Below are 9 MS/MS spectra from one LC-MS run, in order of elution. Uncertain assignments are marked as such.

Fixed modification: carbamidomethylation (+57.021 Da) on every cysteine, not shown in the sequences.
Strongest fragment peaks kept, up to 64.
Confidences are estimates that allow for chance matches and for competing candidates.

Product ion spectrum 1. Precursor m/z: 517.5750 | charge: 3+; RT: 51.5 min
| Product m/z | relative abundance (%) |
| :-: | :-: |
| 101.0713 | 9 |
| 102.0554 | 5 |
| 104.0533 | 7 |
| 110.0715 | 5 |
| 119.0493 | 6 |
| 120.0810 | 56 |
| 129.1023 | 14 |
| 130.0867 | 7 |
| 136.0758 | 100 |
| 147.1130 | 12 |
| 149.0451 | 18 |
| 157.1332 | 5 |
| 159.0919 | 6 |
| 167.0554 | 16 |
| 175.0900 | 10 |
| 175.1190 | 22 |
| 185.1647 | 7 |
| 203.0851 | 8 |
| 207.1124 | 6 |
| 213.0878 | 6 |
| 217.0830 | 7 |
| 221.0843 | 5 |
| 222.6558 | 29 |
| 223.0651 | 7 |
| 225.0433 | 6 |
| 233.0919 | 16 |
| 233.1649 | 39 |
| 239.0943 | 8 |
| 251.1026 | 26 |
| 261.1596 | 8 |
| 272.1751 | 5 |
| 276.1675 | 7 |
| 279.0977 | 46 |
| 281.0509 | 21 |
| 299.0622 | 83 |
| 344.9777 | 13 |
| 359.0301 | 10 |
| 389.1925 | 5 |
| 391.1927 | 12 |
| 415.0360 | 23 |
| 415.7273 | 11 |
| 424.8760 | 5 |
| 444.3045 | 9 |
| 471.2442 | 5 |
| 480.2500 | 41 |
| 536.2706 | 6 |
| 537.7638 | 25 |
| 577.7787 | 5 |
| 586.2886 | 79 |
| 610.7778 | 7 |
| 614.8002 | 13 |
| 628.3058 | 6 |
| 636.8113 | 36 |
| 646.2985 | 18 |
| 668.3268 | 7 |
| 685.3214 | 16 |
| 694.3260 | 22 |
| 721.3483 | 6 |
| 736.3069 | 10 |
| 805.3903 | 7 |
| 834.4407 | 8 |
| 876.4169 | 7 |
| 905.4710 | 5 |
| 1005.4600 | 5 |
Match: YDTPDEAEADVR(+14.02)R, 85%
Annotation: 102.0554 is immonium E, 136.0758 is immonium Y, 175.1190 is y1, 213.0878 is int PD, 217.0830 is int DT, 222.6558 is y3^2, 251.1026 is a2, 279.0977 is b2, 391.1927 is y10^3, 415.7273 is y7^2, 424.8760 is y11^3, 444.3045 is y3, 471.2442 is y8-H2O^2, 480.2500 is y8^2, 537.7638 is y9^2, 577.7787 is y10-NH3^2, 586.2886 is y10^2, 628.3058 is y11-NH3^2, 636.8113 is y11^2, 685.3214 is y12-H2O^2, 694.3260 is y12^2

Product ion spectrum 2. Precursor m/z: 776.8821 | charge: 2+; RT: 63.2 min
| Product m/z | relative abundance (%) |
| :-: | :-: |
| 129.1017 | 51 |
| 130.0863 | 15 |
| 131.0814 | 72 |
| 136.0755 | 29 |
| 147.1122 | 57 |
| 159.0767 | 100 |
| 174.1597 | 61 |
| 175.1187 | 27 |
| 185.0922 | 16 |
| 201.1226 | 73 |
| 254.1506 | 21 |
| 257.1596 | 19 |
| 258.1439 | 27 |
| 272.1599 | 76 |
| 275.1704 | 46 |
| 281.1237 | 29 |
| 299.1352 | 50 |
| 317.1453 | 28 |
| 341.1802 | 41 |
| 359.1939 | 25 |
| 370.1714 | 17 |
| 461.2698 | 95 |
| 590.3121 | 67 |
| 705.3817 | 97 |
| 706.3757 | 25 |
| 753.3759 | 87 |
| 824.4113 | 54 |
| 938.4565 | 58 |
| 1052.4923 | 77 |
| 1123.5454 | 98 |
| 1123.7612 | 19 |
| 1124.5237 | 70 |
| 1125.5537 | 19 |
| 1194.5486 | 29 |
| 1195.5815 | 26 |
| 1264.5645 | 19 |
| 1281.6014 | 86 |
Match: no confident match

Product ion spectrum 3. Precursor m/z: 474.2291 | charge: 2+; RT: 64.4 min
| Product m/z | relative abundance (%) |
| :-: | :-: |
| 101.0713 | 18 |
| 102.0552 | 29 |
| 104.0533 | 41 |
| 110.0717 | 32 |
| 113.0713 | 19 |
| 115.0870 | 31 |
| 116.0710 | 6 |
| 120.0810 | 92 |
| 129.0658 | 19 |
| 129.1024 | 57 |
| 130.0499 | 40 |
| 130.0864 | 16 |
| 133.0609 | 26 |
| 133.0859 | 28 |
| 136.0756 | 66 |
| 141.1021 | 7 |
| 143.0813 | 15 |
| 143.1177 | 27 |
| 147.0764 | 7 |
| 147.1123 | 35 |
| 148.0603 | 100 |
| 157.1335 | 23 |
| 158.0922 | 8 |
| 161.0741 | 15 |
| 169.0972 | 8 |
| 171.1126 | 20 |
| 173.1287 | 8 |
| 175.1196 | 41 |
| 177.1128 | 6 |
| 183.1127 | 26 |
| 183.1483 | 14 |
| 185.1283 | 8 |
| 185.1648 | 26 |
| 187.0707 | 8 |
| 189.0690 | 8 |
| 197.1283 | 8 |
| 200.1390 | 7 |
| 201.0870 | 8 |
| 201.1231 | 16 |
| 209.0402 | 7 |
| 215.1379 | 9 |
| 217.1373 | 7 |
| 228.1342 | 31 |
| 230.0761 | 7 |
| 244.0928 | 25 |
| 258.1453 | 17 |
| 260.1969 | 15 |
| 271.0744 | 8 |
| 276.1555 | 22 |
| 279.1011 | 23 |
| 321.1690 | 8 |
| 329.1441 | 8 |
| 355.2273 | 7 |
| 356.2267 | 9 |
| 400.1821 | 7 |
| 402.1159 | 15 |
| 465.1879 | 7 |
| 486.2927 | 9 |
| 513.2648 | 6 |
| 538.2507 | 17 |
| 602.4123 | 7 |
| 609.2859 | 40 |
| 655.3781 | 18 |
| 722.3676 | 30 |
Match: AAGAEIVGME, 99%
Annotation: 102.0552 is immonium E, 104.0533 is immonium M, 115.0870 is a2, 130.0499 is y1-H2O, 143.0813 is b2, 148.0603 is y1, 279.1011 is y2, 400.1821 is b5, 513.2648 is b6

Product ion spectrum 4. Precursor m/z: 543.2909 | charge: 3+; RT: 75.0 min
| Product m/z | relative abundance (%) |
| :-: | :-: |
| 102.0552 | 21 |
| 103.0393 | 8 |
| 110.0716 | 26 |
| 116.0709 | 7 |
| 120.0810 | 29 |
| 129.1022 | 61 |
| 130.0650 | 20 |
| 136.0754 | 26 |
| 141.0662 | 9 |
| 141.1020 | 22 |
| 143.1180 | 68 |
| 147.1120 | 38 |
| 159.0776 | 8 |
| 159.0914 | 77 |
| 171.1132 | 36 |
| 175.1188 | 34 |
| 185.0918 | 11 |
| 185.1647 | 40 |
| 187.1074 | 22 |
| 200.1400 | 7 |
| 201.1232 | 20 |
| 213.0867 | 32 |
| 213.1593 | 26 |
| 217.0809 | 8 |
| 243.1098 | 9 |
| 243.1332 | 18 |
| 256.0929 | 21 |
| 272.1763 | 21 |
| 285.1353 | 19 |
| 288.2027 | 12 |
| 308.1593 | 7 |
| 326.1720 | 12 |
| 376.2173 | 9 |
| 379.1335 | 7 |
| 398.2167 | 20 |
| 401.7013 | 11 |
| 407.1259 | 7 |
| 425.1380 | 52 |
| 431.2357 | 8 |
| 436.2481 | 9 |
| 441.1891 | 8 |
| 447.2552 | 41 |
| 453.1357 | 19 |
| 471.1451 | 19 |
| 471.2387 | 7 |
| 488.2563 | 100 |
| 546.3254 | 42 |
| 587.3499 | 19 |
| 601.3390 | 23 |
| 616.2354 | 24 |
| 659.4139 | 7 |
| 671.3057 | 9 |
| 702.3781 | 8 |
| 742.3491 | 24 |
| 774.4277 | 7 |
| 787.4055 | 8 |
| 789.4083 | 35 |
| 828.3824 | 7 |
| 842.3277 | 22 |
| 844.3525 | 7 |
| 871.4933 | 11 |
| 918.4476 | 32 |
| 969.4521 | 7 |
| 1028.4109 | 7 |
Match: IVN(+0.98)GVGTDPDIVAASAK, 90%
Annotation: 129.1022 is y1-H2O, 147.1120 is y1, 185.1647 is a2, 200.1400 is y2-H2O, 201.1232 is y2-NH3, 213.1593 is b2, 376.2173 is y4, 436.2481 is y9^2, 447.2552 is y5, 546.3254 is y6, 659.4139 is y7, 774.4277 is y8, 871.4933 is y9, 969.4521 is b10

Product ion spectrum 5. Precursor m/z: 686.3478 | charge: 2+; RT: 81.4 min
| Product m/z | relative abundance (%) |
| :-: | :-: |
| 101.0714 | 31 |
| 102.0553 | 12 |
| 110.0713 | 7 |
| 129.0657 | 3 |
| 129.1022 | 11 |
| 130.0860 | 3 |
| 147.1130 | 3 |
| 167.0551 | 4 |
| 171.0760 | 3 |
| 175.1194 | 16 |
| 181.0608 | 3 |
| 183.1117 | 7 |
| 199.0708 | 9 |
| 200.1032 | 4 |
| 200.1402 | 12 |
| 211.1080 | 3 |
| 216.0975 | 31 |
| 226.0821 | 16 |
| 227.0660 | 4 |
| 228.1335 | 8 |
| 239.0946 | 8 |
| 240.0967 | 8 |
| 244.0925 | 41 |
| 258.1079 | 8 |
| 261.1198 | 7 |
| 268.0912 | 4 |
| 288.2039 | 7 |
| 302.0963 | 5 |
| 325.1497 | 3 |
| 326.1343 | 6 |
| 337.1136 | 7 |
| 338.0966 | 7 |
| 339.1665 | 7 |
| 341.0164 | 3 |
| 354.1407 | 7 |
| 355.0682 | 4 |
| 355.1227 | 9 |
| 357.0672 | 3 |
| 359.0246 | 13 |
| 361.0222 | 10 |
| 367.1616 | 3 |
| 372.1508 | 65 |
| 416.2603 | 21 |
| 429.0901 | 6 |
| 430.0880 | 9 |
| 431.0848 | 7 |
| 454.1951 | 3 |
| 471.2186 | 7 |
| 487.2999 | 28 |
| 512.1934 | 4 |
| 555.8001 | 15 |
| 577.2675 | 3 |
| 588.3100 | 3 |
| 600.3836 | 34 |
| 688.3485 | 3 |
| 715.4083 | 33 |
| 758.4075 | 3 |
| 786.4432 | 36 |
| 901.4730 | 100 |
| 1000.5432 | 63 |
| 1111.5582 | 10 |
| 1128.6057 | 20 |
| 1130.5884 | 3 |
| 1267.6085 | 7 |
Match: no peptide assigned

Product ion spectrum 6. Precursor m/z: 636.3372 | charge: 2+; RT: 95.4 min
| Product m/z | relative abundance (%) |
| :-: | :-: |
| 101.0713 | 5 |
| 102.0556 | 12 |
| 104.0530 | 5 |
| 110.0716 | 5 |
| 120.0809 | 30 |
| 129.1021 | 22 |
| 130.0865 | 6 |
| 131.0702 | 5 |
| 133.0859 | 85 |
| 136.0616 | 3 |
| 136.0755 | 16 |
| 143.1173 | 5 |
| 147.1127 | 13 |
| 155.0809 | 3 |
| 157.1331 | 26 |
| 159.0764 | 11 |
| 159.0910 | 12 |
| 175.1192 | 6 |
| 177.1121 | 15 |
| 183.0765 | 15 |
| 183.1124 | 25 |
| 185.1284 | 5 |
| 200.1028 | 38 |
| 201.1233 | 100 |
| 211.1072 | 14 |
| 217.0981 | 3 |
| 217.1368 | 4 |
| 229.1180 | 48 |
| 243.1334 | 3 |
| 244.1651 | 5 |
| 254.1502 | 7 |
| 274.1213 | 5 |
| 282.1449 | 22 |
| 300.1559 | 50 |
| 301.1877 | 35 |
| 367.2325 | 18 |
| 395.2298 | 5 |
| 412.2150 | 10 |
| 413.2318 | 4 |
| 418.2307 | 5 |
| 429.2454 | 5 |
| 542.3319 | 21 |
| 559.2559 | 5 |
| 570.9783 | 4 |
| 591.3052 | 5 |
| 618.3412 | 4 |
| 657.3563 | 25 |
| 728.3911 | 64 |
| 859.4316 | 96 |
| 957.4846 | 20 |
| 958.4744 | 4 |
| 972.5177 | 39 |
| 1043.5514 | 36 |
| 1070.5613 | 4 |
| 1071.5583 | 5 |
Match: unidentified

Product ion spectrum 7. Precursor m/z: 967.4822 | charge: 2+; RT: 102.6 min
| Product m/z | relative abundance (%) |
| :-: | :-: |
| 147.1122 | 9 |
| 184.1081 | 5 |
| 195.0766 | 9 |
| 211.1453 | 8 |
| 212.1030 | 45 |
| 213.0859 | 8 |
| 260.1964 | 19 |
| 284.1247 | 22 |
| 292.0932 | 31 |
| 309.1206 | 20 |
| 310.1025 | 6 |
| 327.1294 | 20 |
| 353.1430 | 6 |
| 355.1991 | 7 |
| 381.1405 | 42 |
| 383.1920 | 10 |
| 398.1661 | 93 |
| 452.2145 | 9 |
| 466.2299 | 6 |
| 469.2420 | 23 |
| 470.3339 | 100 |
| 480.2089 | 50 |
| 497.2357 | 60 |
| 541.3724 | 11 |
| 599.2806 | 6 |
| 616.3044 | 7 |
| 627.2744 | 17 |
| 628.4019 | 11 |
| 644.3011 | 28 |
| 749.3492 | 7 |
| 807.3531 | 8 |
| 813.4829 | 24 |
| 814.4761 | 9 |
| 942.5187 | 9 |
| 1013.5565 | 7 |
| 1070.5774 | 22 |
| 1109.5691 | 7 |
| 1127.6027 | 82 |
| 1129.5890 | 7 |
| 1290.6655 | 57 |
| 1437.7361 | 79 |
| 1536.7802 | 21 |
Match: not identified

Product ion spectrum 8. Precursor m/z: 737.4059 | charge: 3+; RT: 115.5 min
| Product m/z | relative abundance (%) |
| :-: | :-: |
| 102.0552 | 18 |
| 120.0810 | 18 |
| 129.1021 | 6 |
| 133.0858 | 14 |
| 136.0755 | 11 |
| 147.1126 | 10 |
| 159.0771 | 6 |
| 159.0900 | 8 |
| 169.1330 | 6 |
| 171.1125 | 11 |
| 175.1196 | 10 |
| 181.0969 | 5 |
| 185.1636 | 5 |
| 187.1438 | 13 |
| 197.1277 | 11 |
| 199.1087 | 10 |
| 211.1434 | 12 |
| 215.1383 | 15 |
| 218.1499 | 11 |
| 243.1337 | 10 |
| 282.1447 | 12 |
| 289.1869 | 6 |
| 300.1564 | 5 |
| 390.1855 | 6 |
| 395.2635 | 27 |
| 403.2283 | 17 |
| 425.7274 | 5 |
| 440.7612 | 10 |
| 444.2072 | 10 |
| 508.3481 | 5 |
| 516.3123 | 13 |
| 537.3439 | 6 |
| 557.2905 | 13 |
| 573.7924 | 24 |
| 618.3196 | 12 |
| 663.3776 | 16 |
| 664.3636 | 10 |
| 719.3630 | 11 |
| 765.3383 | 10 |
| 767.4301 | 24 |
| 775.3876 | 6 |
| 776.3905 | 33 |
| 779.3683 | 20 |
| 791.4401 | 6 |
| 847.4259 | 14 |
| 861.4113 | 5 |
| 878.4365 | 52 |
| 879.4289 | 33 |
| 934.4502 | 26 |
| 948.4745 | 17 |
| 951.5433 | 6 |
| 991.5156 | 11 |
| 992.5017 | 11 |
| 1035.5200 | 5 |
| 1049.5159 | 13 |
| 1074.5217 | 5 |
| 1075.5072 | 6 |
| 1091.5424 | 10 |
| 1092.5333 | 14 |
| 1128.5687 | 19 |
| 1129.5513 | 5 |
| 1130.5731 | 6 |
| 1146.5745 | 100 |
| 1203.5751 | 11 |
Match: no confident match

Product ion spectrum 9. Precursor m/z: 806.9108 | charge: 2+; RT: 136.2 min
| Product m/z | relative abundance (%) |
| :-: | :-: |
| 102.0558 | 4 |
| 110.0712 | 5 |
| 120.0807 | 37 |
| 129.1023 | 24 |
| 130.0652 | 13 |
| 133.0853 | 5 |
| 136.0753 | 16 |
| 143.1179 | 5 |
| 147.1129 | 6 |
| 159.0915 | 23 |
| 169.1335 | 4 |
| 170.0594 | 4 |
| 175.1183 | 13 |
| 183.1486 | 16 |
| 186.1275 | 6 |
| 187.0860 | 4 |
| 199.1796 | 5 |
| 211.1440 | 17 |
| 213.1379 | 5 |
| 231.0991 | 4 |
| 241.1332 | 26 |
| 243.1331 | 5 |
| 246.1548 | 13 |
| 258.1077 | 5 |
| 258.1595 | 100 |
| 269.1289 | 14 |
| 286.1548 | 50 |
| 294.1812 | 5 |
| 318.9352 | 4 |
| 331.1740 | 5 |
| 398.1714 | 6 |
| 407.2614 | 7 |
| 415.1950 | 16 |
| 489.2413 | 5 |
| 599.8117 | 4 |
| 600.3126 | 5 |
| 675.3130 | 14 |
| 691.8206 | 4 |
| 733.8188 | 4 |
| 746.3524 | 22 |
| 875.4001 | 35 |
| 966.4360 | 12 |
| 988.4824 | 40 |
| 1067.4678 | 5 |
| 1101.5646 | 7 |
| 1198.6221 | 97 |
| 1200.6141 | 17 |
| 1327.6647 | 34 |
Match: WVEPIIEAWNQ(+0.98)AR, 50% / WVEPIIEAWN(+0.98)QAR, 50%
Annotation, assuming the first: 102.0558 is immonium E, 159.0915 is immonium W, 175.1183 is y1, 183.1486 is int PI-CO, 211.1440 is int PI, 243.1331 is int IE, 246.1548 is y2, 258.1595 is a2, 286.1548 is b2, 415.1950 is b3, 489.2413 is y4, 599.8117 is y10^2, 600.3126 is y10^2 13C, 675.3130 is y5, 746.3524 is y6, 875.4001 is y7, 988.4824 is y8, 1101.5646 is y9, 1198.6221 is y10, 1327.6647 is y11

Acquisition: Proteolysis: trypsin. Acquired on Q Exactive HF with HCD.